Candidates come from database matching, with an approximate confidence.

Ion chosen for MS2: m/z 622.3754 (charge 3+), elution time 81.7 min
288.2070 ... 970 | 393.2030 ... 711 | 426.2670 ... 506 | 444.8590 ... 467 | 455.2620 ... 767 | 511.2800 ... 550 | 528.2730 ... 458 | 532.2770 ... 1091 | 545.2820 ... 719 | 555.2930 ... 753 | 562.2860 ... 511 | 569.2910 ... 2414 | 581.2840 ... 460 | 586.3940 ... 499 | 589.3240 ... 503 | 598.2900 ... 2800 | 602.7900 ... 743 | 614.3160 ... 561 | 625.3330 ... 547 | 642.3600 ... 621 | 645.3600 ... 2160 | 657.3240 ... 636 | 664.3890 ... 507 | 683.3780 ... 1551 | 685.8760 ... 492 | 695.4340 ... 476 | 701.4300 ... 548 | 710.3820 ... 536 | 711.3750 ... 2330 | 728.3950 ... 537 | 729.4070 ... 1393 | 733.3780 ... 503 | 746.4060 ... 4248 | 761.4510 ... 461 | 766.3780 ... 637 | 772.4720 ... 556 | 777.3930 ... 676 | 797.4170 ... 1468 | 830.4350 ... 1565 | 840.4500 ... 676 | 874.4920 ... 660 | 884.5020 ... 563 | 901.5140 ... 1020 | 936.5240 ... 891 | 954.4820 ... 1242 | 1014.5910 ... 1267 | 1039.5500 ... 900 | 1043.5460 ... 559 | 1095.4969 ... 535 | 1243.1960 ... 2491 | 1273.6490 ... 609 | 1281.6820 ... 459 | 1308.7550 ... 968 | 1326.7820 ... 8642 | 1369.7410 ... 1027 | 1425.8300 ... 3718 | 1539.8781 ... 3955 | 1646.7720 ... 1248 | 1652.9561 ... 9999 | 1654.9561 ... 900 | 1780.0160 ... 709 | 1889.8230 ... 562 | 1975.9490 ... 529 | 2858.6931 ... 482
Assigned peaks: y5 = 586.3940, y6 +D = 701.4300, y7 +A = 772.4720, y8 +E = 901.5140, y9 +L = 1014.5910, y12 +PSK = 1326.7820, y13 +V = 1425.8300, y14 +N = 1539.8781, y15 +L = 1652.9561, b8^2 = 426.2670, y12-H2O = 1308.7550, y14-H2O^2 = 761.4510
Interpretation: VILNVPSKLEADKIIGR [confident]
Mods: none
Chemical formula: C84H149N23O24
Calculated monoisotopic mass: 1864.1146 Da
Error: -5.5 ppm
Explained intensity: 39%
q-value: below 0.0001
Protein: Desmocollin-3 (DSC3, Q14574)
Residues: 35-51
Species: Homo sapiens
Precursor neutral mass: 1864.104 Da
Probable second peptide in the scan: QRPSEIKDYSPYFKTIEDLR, charge 4, m/z 622.07; its peaks: b5 = 598.2900, b6 = 711.3750, y6 = 746.4060, y7 = 874.4920, y10 = 1281.6820

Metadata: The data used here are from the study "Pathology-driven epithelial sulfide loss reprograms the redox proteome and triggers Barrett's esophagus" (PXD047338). The biological material was derived from Homo sapiens. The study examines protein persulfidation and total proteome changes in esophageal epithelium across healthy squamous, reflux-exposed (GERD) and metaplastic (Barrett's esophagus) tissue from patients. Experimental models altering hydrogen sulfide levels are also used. Conditions of this sample: material: esophageal biopsy. Protease: trypsin. Instrument: timsTOF Pro 2.